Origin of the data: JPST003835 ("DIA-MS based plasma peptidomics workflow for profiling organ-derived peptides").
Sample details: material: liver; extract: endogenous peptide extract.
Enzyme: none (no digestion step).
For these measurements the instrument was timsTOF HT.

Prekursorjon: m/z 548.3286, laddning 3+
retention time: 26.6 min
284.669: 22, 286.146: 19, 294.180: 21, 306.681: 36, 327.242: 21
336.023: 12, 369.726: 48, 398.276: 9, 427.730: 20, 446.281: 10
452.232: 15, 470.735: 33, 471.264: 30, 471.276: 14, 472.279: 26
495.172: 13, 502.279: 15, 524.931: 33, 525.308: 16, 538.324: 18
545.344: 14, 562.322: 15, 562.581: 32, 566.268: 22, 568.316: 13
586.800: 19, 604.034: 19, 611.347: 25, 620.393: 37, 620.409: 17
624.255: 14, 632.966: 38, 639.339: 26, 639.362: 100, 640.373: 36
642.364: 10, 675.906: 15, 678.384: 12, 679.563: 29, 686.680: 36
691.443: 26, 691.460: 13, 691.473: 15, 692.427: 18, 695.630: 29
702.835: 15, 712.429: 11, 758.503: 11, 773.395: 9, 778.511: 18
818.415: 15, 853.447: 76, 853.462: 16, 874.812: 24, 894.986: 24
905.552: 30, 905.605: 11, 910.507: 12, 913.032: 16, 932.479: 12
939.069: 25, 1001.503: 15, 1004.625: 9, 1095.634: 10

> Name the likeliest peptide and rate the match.
  AVRGSPAVDVAVKVFK (confidence 99%)

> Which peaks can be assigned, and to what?
284.669 is b6++, 294.180 is y2+, 398.276 is int VAVK, 471.264 is b5+, 538.324 is y10++, 568.316 is b6+, 620.409 is y5+, 639.362 is b7+, 691.443 is y6+, 853.447 is b9+, 905.552 is y8+, 1004.625 is y9+

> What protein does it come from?
Transthyretin (Ttr, P07309), residues 39 to 54.

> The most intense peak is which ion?
The peak at m/z 639.362 is b7+: the first 7 residues (AVRGSPA), charge 1+.

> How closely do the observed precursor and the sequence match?
The mass error is +4.5 ppm, as the calculated m/z is 548.3262.